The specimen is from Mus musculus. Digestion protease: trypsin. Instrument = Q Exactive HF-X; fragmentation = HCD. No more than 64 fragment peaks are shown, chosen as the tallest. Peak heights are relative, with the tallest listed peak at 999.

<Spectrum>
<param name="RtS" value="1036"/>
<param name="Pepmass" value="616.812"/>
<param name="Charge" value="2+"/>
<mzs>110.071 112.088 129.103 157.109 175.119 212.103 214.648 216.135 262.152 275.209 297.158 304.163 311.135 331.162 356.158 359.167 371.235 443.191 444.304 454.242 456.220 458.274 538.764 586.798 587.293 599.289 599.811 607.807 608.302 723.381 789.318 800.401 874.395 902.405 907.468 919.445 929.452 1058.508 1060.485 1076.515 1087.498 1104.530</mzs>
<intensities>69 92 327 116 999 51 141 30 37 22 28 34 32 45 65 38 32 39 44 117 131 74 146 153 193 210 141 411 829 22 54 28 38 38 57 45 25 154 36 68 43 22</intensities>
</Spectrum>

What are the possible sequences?
KGQGGECEIRR - 98%

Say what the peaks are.
112.088 [imm. R-NH3], 157.109 [y1-H2O], 175.119 [y1], 297.158 [b3-NH3], 443.191 [b9-NH3 2+], 444.304 [y3], 607.807 [parent-H2O 2+], 608.302 [parent-NH3 2+], 789.318 [b8], 902.405 [b9], 919.445 [y8], 1058.508 [b10], 1087.498 [y10-NH3], 1104.530 [y10]

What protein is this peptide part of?
Kinesin-like protein KIFC1 (Kifc1, Q9QWT9), residues 480 to 490; number of other genes with the same peptide: 1.

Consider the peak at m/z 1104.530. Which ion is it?
m/z 1104.530 is identified as y10, representing the last 10 residues (GQGGECEIRR), charge 1+.